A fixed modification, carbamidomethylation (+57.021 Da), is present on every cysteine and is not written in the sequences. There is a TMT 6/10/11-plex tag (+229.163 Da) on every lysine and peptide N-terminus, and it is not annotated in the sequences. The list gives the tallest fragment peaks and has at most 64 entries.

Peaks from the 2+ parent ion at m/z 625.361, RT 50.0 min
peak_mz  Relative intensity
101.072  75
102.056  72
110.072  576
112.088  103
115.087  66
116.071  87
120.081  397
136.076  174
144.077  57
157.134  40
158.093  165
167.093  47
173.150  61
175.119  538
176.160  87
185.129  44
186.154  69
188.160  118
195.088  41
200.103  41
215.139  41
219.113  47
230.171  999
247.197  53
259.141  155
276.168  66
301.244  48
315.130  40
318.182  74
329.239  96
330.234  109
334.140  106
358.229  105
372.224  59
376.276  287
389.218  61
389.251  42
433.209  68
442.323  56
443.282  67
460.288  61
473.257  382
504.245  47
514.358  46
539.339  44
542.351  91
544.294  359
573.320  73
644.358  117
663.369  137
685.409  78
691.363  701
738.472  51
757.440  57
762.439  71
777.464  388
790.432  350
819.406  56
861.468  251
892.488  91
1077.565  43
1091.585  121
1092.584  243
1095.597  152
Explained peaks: 175.119 = y1, 276.168 = y2, 389.251 = y3, 460.288 = y4, 777.464 = y7, 892.488 = y8, 358.229 = b1, 473.257 = b2, 544.294 = b3, 691.363 = b4, 790.432 = b5, 861.468 = b6, 158.093 = y1-17, 259.141 = y2-17, 372.224 = y3-17, 330.234 = a1, 663.369 = a4, 762.439 = a5, 157.134 = internal-AL-28, 185.129 = internal-AL, 215.139 = internal-LT, 219.113 = internal-AF, 318.182 = internal-AFV, 334.140 = internal-DAF, 389.218 = internal-AFVA, 433.209 = internal-DAFV, 101.072 = imm(Q), 112.088 = imm(R-17), 120.081 = imm(F), 230.171 = tag ion
Call: QDAFVALTR
Probability: 99%
Modified residues: only the fixed ones; Molecular formula: C53[13C]4H93N14[15N]O16; Calculated mass: 1248.7029 Da; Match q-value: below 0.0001; From protein: Probable leucine--tRNA ligase, mitochondrial (Lars2, Q8VDC0); Taxon: Mus musculus; Neutral mass: 1248.707 Da

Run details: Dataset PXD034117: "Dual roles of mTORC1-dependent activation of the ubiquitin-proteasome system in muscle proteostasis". The sample was taken from Mus musculus. Conditions of this sample: material: skeletal muscle. Digested with trypsin. The experiment used Q Exactive HF as its mass spectrometer.